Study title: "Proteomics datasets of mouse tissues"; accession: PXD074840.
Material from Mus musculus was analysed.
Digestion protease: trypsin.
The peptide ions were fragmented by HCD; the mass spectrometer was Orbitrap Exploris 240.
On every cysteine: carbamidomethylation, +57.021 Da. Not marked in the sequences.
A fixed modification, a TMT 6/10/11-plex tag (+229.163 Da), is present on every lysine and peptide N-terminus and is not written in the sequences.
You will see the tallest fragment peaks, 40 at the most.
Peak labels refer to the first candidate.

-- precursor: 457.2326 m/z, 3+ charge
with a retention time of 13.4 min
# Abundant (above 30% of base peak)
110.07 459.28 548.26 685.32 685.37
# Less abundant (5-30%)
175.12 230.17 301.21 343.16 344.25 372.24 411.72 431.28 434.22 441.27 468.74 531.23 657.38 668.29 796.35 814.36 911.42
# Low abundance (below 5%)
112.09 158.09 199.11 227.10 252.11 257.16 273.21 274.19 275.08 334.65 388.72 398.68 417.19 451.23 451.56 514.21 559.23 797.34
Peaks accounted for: 110.07 -> Imm-H; 459.28 -> b3; 548.26 -> y4; 685.37 -> b5; 685.32 -> y5; 372.24 -> b2; 657.38 -> a5; 343.16 -> y5^2; 175.12 -> y1; 441.27 -> b3-H2O; 434.22 -> y3; 301.21 -> b1; 431.28 -> a3; 531.23 -> y4-NH3; 814.36 -> y6; 911.42 -> y7; 411.72 -> b6^2; 796.35 -> y6-H2O; 230.17 -> whole tag; 668.29 -> y5-NH3; 468.74 -> b7^2; 344.25 -> a2; 252.11 -> internal HN; 275.08 -> internal NC; 158.09 -> y1-NH3; 274.19 -> y2; 199.11 -> internal PE-CO; 273.21 -> a1; 227.10 -> internal PE; 451.56 -> prec-NH3^3; 797.34 -> y6-NH3; 334.65 -> y5-NH3^2; 417.19 -> y3-NH3; 451.23 -> prec-H2O^3; 398.68 -> y6-H2O^2; 112.09 -> Imm-R-NH3; 257.16 -> y2-NH3
Possible sequences:
1) AASPEHNCVR, secure
PTMs: only the fixed ones; Chemical formula: C53[13C]4H93N18[15N]O18S; Error: -0.8 ppm; Intensity explained: 99%; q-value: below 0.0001; Protein match: Acyl-coenzyme A synthetase ACSM5, mitochondrial (Acsm5, Q8BGA8); Location: 208-217; Taxon: Mus musculus; Residues the ladder does not order: none